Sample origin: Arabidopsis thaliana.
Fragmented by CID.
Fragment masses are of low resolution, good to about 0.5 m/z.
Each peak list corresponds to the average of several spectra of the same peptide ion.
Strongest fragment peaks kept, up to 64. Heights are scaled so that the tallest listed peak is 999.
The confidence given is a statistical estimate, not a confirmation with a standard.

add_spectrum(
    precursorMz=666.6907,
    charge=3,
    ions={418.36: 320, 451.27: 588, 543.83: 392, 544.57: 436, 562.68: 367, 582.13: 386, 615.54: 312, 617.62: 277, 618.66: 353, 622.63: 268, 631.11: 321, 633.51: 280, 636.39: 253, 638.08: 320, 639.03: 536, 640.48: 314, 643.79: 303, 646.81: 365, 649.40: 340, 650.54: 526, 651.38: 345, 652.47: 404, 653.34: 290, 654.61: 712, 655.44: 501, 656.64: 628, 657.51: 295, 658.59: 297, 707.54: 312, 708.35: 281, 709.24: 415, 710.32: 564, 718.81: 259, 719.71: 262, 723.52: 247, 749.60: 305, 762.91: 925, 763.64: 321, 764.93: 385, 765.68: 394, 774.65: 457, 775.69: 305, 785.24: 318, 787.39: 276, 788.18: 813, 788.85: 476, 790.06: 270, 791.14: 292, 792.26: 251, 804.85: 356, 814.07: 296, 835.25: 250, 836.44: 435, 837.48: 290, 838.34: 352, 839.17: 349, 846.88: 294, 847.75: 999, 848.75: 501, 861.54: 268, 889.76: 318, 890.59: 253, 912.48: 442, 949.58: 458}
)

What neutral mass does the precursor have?
1997.050 Da. Working: subtract the proton mass 1.00728 from the m/z, then multiply by 3.

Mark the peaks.
y1 at 451.27, y3 at 650.54, y5 at 912.48, y7++ at 582.13, y10++ at 791.14, b1 at 418.36, b3 at 707.54, b4 at 836.44, b5 at 949.58, b6++ at 543.83, b7++ at 617.62, b9++ at 710.32, b10++ at 774.65, y3-NH3 at 633.51, b4 iso1 at 837.48

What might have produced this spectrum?
[+304.2054]-LC[+57.0215]EELHFDAQK[+304.2054] - very strong

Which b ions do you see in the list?
b1, b3, b4, b5, b6, b7, b9 and b10.

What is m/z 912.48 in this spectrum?
m/z 912.48 is assigned as y5, that is, the last 5 residues (FDAQK), charge 1+.

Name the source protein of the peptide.
Protein TIC110, chloroplastic (TIC110, Q8LPR9), residues 500 to 510.